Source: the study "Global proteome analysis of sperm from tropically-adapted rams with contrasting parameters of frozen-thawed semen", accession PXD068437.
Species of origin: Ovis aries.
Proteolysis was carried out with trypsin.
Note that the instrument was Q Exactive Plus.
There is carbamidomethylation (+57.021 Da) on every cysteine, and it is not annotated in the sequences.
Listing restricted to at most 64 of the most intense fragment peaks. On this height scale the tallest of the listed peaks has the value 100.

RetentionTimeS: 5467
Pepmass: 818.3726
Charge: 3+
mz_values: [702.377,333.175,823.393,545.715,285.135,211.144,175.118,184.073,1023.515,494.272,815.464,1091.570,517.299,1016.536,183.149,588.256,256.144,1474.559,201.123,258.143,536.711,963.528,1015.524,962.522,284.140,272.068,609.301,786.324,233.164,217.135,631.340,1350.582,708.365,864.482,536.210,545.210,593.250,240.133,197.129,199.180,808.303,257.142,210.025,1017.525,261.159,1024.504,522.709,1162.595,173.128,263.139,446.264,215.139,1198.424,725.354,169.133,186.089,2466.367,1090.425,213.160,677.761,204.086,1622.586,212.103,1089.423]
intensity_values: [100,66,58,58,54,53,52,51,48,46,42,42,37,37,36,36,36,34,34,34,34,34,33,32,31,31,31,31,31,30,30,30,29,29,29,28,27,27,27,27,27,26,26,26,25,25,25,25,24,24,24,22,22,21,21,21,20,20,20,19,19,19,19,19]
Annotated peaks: 333.175 is y3, 446.264 is y4, 517.299 is y5, 631.340 is y6, 702.377 is y7, 815.464 is y8, 962.522 is y9, 1091.570 is y10, 258.143 is y2-H2O, 272.068 is b2-NH3, 786.324 is b6-H2O, 1198.424 is b9-NH3, 1474.559 is b11-NH3, 963.528 is y9 isotope
First choice: QCWSLEHCNFEFIANALGEK
Probability correct: 0.90
Chemical formula: C108H157N29O33S2
Explained intensity: 27%
Cleavages seen: 8 of 19
Observed mass: 2452.096 Da
Stretches of unproven order: Q1-F10, G18-K20